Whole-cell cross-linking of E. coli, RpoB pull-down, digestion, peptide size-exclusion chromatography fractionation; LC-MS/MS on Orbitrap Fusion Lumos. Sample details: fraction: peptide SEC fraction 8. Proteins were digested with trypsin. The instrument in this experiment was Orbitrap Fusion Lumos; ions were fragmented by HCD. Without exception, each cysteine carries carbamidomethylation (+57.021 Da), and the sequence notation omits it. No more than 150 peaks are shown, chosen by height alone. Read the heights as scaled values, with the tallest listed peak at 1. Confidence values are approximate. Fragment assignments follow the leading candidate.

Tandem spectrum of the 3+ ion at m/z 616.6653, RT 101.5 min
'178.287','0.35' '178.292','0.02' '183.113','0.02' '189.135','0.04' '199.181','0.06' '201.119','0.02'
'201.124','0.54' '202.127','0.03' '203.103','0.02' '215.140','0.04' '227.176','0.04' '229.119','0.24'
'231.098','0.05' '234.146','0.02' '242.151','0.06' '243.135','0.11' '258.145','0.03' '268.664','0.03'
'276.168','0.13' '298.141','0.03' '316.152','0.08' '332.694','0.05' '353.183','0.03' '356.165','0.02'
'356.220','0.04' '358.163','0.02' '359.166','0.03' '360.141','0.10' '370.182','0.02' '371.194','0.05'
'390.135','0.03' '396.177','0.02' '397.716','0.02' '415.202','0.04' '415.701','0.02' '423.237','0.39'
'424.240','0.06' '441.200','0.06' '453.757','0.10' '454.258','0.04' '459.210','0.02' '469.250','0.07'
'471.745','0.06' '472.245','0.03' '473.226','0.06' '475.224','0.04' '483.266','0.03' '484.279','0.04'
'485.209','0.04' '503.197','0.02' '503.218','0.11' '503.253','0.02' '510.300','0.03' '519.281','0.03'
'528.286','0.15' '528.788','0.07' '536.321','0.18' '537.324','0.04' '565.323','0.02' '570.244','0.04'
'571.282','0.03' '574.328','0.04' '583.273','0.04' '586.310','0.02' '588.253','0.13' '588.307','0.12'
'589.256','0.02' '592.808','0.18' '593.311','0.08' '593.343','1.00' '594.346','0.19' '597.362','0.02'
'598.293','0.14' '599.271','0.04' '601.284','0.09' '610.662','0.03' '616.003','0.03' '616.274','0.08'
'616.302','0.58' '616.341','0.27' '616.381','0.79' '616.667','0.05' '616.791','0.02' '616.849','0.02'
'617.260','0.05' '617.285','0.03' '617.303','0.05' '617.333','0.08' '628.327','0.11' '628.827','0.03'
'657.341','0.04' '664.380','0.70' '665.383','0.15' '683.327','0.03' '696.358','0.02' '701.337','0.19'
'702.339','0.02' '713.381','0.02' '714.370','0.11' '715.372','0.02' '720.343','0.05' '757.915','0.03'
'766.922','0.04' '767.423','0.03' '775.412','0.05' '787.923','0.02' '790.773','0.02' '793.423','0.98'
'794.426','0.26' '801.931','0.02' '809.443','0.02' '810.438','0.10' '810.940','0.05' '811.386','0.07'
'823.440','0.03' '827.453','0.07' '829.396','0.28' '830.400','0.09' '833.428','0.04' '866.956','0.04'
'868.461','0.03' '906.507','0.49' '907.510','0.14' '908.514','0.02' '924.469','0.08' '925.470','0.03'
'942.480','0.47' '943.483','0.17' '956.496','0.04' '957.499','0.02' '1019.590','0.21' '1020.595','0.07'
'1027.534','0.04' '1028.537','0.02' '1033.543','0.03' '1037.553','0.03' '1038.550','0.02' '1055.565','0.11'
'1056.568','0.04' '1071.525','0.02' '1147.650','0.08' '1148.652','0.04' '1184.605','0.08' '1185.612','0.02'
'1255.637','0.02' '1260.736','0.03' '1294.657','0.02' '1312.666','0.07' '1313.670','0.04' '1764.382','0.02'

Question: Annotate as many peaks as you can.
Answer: 189.14: y1+ +R[+14.0157]; 276.17: y2+ +S; 423.24: y3+ +F; 536.32: y4+ +L; 268.66: y4++; 593.34: y5+ +G; 664.38: y6+ +A; 332.69: y6++; 793.42: y7+ +E; 906.51: y8+ +L; 453.76: y8++; 1019.59: y9+ +I; 510.30: y9++; 1147.65: y10+ +Q; 574.33: y10++; 1260.74: y11+ +L; 766.92: y13++ +E[+14.0157]E; 810.44: y14++ +S; 229.12: b2+ +DL; 316.15: b3+ +S; 459.21: b4+ +E[+14.0157]; 588.25: b5+ +E; 701.34: b6+ +L; 829.40: b7+ +Q; 942.48: b8+ +I; 1055.57: b9+ +L; 1184.61: b10+ +E; 1255.64: b11+ +A; 1312.67: b12+ +G; 775.41: y7-H2O+; 565.32: y10-H2O++; 757.92: y13-H2O++; 801.93: y14-NH3++; 298.14: b3-H2O+; 441.20: b4-H2O+; 570.24: b5-H2O+; 683.33: b6-H2O+; 811.39: b7-H2O+; 924.47: b8-H2O+; 1037.55: b9-H2O+; 1294.66: b12-H2O+; 201.12: a2+; 610.66: p-H2O+++; 616.67: p+++; 199.18: internal-IL-CO; 203.10: internal-SE[+14.0157]-CO; 215.14: internal-EL-CO; 227.18: internal-IL; 231.10: internal-SE[+14.0157]; 242.15: internal-LQ; 243.14: internal-EL; 353.18: internal-ELQ-H2O; 356.22: internal-ILE; 360.14: internal-SE[+14.0157]E; 371.19: internal-ELQ; 473.23: internal-LSE[+14.0157]E; 484.28: internal-ELQI; 202.13: a2+ iso1; 424.24: y3+ iso1; 454.26: y8++ iso1; 537.32: y4+ iso1; 589.26: b5+ iso1; 594.35: y5+ iso1; 665.38: y6+ iso1; 702.34: b6+ iso1; 767.42: y13++ iso1; 794.43: y7+ iso1; 810.94: y14++ iso1; 830.40: b7+ iso1; 907.51: y8+ iso1; 908.51: y8+ iso2; 925.47: b8-H2O+ iso1; 943.48: b8+ iso1; 1020.60: y9+ iso1; 1038.55: b9-H2O+ iso1; 1056.57: b9+ iso1; 1148.65: y10+ iso1; 1185.61: b10+ iso1; 1313.67: b12+ iso1

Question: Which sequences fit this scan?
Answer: DLSE[+14.0157]ELQILEAGLFSR[+14.0157]
Probability: 0.90

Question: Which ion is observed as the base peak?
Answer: For m/z 593.343, the assignment is y5+: the last 5 residues (GLFSR), charge 1+.